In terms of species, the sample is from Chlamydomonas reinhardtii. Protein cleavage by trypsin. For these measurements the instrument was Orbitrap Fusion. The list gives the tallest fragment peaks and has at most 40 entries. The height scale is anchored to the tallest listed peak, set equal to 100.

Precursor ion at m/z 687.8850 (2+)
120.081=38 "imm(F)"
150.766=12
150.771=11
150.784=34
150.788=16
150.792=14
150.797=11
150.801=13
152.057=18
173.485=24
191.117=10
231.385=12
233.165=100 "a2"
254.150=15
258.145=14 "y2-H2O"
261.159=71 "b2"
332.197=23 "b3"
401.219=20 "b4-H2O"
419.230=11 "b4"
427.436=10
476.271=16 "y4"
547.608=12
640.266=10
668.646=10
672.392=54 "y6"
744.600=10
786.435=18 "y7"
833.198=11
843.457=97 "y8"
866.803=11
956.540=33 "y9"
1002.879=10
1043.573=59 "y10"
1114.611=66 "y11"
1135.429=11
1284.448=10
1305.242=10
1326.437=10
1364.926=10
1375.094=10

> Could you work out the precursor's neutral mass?
1373.755 Da, the result of (m/z minus 1.00728) times 2.

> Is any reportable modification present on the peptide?
Modifications to report: none.

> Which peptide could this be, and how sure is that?
1. LFASLGNPVSLEK (99%)

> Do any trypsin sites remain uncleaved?
Count: 0.